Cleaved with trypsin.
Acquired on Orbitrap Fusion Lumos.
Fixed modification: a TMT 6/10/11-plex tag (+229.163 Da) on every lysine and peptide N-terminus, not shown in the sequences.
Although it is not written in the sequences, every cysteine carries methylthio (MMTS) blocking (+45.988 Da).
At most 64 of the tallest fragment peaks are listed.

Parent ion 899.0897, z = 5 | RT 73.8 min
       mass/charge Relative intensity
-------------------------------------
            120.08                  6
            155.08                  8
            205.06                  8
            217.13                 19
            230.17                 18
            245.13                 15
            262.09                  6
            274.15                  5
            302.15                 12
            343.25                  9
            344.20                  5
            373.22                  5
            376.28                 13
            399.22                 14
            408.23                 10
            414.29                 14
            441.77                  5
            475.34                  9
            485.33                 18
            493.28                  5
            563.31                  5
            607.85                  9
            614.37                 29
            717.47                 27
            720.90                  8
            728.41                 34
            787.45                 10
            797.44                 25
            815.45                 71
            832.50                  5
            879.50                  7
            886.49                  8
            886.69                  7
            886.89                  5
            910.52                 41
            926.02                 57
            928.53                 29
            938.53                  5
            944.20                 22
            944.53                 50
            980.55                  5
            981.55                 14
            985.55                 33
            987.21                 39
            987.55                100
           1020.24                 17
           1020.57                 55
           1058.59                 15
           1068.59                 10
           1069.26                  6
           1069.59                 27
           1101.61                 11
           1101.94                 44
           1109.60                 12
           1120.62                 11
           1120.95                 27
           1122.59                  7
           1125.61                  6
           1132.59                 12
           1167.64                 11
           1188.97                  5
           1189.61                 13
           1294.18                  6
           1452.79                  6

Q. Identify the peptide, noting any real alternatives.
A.
1. IAAENSIGM(ox)GPFVETPNALVIRDPITVPERPEDLEVK, 99%

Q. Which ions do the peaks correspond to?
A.
ion	m/z
imm(F)	120.08
int GP	155.08
int GM(ox)	205.06
int PF-CO	217.13
whole tag	230.17
int PF	245.13
int GM(ox)G	262.09
int GPF	302.15
b1+	343.25
int PFV	344.20
y1+	376.28
b2+	414.29
y2+	475.34
b3+	485.33
y8++	607.85
b4+	614.37
y4+	717.47
y10++	720.90
b5+	728.41
a6+	787.45
b6-H2O+	797.44
b6+	815.45
y5+	832.50
y22+++	910.52
y14++	926.02
b7+	928.53
y23+++	944.20
y23+++ 13C	944.53
b8+	985.55
y24+++	987.21
y24+++ 13C	987.55
y25+++	1020.24
y25+++ 13C	1020.57
y7+	1058.59
b9-CH4SO+	1068.59
y26+++	1069.26
y27+++	1101.61
y28+++	1120.62
y28+++ 13C	1120.95
b10-CH4SO+	1125.61
b9+	1132.59
b10+	1189.61

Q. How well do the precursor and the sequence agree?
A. By calculation the m/z is 899.0900, which means an error of -0.3 ppm.

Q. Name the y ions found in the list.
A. y1, y2, y4, y5, y7, y8, y10, y14, y22, y23, y24, y25, y26, y27 and y28.

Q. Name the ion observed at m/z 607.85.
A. m/z 607.85 corresponds to y8++, i.e. the last 8 residues (RPEDLEVK), charge 2+.